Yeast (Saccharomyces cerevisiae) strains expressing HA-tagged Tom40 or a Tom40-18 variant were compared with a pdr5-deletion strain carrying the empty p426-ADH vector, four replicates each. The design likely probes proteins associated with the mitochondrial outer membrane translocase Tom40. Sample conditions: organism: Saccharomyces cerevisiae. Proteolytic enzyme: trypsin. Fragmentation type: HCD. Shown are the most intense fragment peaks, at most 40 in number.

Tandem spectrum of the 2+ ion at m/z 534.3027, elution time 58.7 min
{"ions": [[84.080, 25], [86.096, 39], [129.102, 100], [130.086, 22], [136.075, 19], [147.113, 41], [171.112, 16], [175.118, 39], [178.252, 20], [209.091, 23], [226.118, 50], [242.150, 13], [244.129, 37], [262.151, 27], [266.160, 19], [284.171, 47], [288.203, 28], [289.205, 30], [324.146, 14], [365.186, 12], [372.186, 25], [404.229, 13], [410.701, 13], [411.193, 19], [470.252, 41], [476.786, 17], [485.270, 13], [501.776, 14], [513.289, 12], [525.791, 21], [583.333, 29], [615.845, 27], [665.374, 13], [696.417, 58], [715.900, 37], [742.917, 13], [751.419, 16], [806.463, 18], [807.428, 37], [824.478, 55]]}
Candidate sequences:
* DKQLIWHK 99%
Molecular formula: C50H78N14O12
Precursor mass error: -1.4 ppm
Backbone bonds with an ion: 7 of 7
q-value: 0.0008
Interpreted peaks:
- imm K-NH3, 84.080
- imm L/I, 86.096
- y1-H2O, 129.102
- y1-NH3, 130.086
- y1, 147.113
- b2-H2O, 226.118
- internal-QL, 242.150
- b2, 244.129
- y2-H2O, 266.160
- y2, 284.171
- internal-WH, 324.146
- b3, 372.186
- y6-NH3^2, 404.229
- y3, 470.252
- y7^2, 476.786
- b4, 485.270
- precursor-NH3^2, 525.791
- y4, 583.333
- y5, 696.417
- y6, 824.478